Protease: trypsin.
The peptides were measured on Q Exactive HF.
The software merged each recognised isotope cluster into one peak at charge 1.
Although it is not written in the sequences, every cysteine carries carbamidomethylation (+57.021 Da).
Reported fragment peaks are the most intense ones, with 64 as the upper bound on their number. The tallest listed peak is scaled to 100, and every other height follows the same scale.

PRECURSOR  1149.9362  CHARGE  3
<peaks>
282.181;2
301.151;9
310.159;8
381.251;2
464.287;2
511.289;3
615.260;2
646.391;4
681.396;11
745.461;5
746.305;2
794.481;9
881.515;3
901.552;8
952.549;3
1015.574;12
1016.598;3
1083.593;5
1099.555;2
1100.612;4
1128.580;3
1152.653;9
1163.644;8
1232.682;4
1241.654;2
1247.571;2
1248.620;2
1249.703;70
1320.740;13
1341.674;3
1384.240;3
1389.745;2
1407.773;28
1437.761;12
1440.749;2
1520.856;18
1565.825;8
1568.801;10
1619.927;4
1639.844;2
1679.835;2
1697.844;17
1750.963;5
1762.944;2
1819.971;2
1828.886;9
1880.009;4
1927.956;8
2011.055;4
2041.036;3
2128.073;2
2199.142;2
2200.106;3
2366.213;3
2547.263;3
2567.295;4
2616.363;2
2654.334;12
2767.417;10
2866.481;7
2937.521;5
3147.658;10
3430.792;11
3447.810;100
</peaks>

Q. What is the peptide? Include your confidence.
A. KGDPLAVLSAMK(bio)MEMVISAPHNGVVSTLAVR
Estimated confidence: good, 90%

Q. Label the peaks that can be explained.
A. 282.18 internal-PLA, 301.15 b3, 381.25 internal-PLAV, 511.29 b5, 615.26 internal-K(bio)ME, 646.39 y6, 681.40 b7, 745.46 y7, 746.31 internal-MK(bio)ME, 794.48 b8, 881.52 b9, 901.55 y9, 952.55 b10, 1083.59 b11, 1152.65 y11, 1232.68 y12-NH3, 1249.70 y12, 1320.74 y13, 1407.77 y14, 1437.76 b12, 1520.86 y15, 1565.83 y28-NH3^2+, 1568.80 b13, 1619.93 y16, 1679.84 b14-H2O, 1697.84 b14, 1750.96 y17, 1828.89 b15, 1880.01 y18, 1927.96 b16, 2011.06 y19, 2041.04 b17, 2128.07 b18, 2547.26 b22, 2567.30 y22, 2654.33 y23, 2767.42 y24, 2866.48 y25, 2937.52 y26, 3147.66 y28, 3447.81 prec